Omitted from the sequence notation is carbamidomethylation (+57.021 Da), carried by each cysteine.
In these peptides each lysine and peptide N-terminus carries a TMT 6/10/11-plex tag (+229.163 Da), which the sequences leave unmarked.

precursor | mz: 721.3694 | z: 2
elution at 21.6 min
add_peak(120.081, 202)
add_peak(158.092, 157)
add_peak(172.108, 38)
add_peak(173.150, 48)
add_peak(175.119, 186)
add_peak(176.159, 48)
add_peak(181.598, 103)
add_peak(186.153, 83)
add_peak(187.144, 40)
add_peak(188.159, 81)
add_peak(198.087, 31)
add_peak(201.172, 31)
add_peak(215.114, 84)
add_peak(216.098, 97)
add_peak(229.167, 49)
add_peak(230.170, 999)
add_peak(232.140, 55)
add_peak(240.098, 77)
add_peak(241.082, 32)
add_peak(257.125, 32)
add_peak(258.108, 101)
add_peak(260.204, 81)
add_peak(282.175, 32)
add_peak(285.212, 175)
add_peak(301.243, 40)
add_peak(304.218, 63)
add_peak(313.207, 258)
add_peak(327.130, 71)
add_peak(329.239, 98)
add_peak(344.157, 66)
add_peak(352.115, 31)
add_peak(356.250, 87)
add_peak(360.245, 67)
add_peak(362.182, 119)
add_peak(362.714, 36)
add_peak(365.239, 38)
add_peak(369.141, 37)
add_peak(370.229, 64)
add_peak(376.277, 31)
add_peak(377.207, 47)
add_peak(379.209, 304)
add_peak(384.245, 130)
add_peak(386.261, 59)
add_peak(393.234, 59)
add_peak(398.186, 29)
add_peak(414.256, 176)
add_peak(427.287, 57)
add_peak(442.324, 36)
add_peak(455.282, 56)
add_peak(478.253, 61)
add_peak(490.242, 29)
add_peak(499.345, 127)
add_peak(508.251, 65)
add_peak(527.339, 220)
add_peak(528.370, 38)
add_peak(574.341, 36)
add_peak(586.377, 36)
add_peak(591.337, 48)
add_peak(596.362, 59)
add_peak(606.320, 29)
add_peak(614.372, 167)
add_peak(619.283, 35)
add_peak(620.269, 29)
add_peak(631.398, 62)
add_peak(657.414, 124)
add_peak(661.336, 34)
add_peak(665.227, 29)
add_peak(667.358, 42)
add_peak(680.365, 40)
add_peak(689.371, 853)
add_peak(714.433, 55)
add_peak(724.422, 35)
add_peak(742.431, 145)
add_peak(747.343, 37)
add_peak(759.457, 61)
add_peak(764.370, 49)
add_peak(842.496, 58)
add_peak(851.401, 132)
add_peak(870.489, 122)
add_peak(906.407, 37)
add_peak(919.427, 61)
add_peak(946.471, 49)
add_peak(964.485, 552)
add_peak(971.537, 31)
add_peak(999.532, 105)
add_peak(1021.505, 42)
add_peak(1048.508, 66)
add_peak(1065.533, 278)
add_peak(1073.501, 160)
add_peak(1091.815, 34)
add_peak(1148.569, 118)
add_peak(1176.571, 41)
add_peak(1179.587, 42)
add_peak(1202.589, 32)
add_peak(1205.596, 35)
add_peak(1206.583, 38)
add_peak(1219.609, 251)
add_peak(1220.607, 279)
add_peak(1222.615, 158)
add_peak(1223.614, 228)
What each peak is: 120.081 immonium F, 158.092 y1-NH3, 175.119 y1, 215.114 y2-NH3, 230.170 whole tag, 232.140 y2, 344.157 internal SQQ, 362.182 y3-NH3, 377.207 b1, 379.209 y3, 414.256 b2-CH4SO, 478.253 b2, 490.242 y4-H2O, 508.251 y4, 527.339 b3-CH4SO, 591.337 b3, 614.372 b4-CH4SO, 619.283 y5-NH3, 689.371 precursor-CH4SO(2+), 742.431 b5-CH4SO, 747.343 y6-NH3, 764.370 y6, 851.401 y7, 870.489 b6-CH4SO, 946.471 y8-H2O, 964.485 y8, 999.532 b7-CH4SO, 1048.508 y9-NH3, 1065.533 y9
Possible sequences:
#1 M(ox)TISQQEFGR (99%)
Monoisotopic mass: 1440.7234 Da
Mass error: +0.6 ppm
Matched intensity: 52%
Cleavages seen: 8 of 9
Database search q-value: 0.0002
Neutral mass: 1440.724 Da
Stretches of unproven order: none

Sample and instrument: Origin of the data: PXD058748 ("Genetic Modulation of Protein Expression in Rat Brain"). The origin of the sample is Rattus norvegicus. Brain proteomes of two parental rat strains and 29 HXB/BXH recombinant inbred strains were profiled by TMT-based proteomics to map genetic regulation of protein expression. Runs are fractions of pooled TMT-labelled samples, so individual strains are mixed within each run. Sample conditions: material: whole brain. Protein digestion was performed with trypsin. These are HCD spectra acquired on Orbitrap Fusion.